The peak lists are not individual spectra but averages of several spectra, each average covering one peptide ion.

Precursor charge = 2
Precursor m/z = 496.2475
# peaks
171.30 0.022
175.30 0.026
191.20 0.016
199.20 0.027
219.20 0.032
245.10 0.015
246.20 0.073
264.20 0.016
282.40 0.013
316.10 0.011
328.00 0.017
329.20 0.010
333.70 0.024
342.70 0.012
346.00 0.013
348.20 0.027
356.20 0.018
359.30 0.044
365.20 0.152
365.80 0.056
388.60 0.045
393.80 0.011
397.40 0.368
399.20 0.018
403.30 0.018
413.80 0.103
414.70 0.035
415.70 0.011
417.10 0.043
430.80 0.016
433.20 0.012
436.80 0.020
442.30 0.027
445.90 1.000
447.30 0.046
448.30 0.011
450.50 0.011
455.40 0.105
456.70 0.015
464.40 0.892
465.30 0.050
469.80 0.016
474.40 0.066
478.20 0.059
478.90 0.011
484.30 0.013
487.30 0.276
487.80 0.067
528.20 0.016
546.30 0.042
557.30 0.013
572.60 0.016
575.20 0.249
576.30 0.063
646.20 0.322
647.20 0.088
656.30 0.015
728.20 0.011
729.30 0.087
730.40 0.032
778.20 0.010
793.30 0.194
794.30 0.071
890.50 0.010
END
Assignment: TPM[Oxidation]AESIAR
Reliability: 0.99
Formula: C40H70N12O15S
Monoisotopic mass: 990.4804 Da
From protein: Oxidoreductase UcpA (ucpA, P37440)
Species: Escherichia coli
Annotation: 246.20 [y2]; 359.30 [y3]; 575.20 [y5]; 646.20 [y6]; 793.30 [y7]; 397.40 [y7^2]; 199.20 [b2]; 417.10 [b4]; 546.30 [b5]; 445.90 [y8^2 or y4]; 487.30 [parent-H2O^2]; 576.30 [y5 M+1]; 647.20 [y6 M+1]; 794.30 [y7 M+1]

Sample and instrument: The origin of the sample is Escherichia coli. Fragmentation used: CID. Fragments were measured at unit resolution, so match them within 0.5 m/z.